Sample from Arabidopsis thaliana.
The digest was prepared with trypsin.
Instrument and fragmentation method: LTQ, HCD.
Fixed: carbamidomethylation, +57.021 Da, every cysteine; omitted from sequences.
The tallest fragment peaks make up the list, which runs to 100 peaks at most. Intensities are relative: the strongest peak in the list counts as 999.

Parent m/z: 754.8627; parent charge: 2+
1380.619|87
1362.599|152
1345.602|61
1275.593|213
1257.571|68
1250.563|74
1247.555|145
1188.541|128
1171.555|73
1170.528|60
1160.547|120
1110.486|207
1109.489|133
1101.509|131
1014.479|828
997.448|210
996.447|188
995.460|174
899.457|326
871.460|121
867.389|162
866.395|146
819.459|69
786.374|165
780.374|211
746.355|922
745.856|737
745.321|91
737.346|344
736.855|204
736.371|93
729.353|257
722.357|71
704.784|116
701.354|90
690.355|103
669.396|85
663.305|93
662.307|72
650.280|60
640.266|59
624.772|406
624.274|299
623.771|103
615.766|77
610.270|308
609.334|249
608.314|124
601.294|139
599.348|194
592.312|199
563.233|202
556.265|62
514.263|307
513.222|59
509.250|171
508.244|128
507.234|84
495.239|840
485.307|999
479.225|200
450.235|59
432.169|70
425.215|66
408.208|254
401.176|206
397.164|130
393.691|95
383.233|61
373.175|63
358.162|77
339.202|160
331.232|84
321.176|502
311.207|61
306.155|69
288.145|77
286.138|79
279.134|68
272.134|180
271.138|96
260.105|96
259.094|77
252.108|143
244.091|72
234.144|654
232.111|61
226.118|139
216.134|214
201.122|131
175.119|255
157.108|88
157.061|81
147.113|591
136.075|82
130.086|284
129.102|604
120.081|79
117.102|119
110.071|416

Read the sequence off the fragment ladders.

Precursor neutral mass is 1507.711 Da (m/z 754.8627, charge state 2+).

Reading the y ions from the C-terminus, with water plus a proton (19.018) as the start:
y1 147.113: +128.095 = K
y2 234.144: +87.031 = S
y3 321.176: +87.032 = S
y4 408.208: +87.032 = S
y5 495.239: +87.031 = S
y6 610.270: +115.031 = D
y8 780.374: +170.104 = a gap that could be A + V, or G + L/I
y10 995.460: +215.086 = a gap that could be N + T, or Q + S
Interval from the last y ion to the full peptide (MH+): 513.26 = an unassigned stretch

b fragments, read from the N-terminus, starting with one proton (1.007):
b2 272.134: +271.127 = a gap that could be D + R
b3 401.176: +129.042 = E
b4 514.263: +113.087 = L/I
b5 601.294: +87.031 = S
b6 729.353: +128.059 = Q
b7 786.374: +57.021 = G
b8 899.457: +113.083 = L/I
b9 1014.479: +115.022 = D
b10 1101.509: +87.030 = S
b11 1188.541: +87.032 = S
b12 1275.593: +87.052 = S
(MH+ - H2O) less the final b ion: 215.11 = a gap that could be K + S

Together the steps give {271.127}ELSQGLDSSSSK, with each open stretch written as its mass. I and L are not distinguished.

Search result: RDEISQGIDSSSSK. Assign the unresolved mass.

The gap of 271.127 is RD, calculated 271.128.
The whole peptide comes to 1507.711 Da, against 1507.711 measured.

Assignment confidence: confident, 99%
Ions assigned: {"746.355": "parent-17^2", "495.239": "y5", "1014.479": "b9", "745.856": "parent-18^2", "234.144": "y2", "129.102": "y1-18", "147.113": "y1", "321.176": "y3", "899.457": "b8", "610.270": "y6", "514.263": "b4", "130.086": "y1-17", "729.353": "b6", "408.208": "y4", "216.134": "y2-18", "1275.593": "b12", "780.374": "y8", "997.448": "b9-17", "401.176": "b3", "272.134": "b2", "995.460": "y10", "786.374": "b7", "1362.599": "b13", "601.294": "b5", "1101.509": "b10", "201.122": "internal IS", "1188.541": "b11", "871.460": "a8", "1160.547": "a11", "393.691": "b7^2", "701.354": "a6", "286.138": "internal GID", "358.162": "internal DEI", "1257.571": "b12-18", "1345.602": "b13-17", "1170.528": "b11-18", "450.235": "b8^2"}